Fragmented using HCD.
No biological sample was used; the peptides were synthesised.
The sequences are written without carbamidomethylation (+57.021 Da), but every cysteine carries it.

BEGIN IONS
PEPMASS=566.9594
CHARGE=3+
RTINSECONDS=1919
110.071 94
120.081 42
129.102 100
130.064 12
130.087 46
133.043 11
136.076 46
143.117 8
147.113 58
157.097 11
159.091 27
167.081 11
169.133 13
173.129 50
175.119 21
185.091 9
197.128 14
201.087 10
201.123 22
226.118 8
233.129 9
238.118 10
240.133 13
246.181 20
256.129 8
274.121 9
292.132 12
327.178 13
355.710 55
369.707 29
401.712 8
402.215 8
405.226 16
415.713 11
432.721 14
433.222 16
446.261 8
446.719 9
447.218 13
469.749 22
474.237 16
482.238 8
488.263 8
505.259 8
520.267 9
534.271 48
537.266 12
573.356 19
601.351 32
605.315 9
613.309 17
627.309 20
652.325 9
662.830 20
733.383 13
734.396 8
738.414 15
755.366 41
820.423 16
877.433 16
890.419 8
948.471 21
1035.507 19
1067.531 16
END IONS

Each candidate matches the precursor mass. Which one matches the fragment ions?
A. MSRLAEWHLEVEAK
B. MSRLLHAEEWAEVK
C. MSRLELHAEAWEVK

Result: B, MSRLLHAEEWAEVK. The b and y ion matches total 4 for A, 14 for B and 7 for C.

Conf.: 0.99
Matched peaks: 110.071 is H immonium, 129.102 is y1-H2O, 130.087 is y1-NH3, 147.113 is y1, 159.091 is W immonium, 246.181 is y2, 369.707 is b6^2+, 405.226 is b7^2+, 446.261 is y4, 469.749 is b8^2+, 488.263 is b4, 534.271 is b9^2+, 573.356 is a5, 601.351 is b5, 627.309 is b10^2+, 662.830 is b11^2+, 738.414 is b6, 890.419 is y7, 1067.531 is b9